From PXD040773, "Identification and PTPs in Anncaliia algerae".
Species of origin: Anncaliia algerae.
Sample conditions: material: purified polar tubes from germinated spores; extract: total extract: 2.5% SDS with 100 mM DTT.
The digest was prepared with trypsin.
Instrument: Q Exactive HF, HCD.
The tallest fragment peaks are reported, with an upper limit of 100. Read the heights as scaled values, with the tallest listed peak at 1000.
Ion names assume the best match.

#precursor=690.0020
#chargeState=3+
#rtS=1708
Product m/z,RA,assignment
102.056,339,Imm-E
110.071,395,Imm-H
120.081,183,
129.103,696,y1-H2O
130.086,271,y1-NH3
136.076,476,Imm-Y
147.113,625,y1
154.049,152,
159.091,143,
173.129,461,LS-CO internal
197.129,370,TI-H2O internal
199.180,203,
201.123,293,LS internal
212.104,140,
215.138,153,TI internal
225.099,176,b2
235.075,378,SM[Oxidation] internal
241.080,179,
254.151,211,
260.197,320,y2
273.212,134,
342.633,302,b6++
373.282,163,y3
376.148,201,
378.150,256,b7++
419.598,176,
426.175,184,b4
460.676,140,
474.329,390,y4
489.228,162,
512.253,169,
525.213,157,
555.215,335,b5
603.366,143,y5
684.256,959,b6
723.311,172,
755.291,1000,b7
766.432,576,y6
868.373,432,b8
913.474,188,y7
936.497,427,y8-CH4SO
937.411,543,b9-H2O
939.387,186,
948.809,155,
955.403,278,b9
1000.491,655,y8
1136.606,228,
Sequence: HSSNEEALSISM[Oxidation]YETIIK [0.99]
Modifications: oxidation on M12 | Calculated monoisotopic mass: 2066.9830 Da | Precursor mass error: +0.5 ppm | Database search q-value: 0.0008 | Observed mass: 2066.984 Da